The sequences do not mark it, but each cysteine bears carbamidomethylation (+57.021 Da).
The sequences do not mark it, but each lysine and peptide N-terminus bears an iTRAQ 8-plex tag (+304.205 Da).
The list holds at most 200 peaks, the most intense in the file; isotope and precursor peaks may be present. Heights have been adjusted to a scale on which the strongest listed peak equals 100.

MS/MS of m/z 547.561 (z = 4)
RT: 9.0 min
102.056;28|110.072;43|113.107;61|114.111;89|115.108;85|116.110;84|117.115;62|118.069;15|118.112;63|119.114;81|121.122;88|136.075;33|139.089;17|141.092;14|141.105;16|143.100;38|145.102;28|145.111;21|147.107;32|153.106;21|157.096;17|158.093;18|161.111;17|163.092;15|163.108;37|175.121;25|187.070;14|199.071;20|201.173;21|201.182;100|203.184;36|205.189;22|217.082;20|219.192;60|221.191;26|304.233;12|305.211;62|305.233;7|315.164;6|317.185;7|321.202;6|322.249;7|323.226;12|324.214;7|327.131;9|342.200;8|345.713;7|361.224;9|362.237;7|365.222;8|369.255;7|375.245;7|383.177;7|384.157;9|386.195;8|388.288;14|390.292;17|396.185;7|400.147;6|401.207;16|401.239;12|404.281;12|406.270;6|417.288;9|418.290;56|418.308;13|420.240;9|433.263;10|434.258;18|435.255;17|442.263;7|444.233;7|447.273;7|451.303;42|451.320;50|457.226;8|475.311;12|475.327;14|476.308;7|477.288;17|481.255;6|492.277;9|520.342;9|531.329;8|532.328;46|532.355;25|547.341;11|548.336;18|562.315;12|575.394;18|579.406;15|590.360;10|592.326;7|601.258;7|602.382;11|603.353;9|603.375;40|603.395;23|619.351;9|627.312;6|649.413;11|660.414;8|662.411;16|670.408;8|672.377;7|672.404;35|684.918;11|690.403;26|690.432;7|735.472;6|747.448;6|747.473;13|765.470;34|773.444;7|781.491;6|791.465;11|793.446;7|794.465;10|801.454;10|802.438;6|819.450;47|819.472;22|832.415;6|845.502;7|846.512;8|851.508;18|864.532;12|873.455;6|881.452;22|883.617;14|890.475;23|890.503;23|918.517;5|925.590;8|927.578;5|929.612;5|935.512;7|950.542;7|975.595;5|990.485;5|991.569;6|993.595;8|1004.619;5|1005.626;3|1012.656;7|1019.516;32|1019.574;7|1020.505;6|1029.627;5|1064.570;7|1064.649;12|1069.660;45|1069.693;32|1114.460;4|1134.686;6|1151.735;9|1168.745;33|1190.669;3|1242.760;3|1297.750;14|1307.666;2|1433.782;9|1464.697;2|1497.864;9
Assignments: {"114.111": "tag reporter", "121.122": "tag reporter", "115.108": "tag reporter", "116.110": "tag reporter", "119.114": "tag reporter", "118.112": "tag reporter", "305.211": "intact tag", "117.115": "tag reporter", "113.107": "tag reporter", "418.290": "b1", "451.320": "y1", "819.450": "b6", "532.328": "b3", "603.375": "b4", "672.404": "b5-H2O", "1168.745": "y5", "1069.693": "y4", "1019.516": "b8", "102.056": "imm E", "690.403": "b5", "890.475": "b7", "819.472": "y10-H2O++", "390.292": "a1", "662.411": "a5", "883.617": "y2", "475.311": "b2", "649.413": "y6++", "684.918": "y7++", "433.263": "y6+++", "801.454": "b6-H2O", "1151.735": "y5-NH3", "1497.864": "y8", "1012.656": "y3"}
First choice: IGGASEAEVGEKK (99%)
Explained intensity: 42%
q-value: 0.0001
Stretches of unproven order: none

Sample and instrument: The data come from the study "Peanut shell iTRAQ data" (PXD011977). Derived from Arachis hypogaea. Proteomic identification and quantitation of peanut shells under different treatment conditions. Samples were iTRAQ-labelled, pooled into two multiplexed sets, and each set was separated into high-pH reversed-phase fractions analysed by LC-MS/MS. Sample details: run type: fraction series; material: shell; extract: high-pH reversed-phase peptide fraction; itraq channels: mixed treatment conditions. The enzyme used for digestion was trypsin. Instrument = TripleTOF 5600.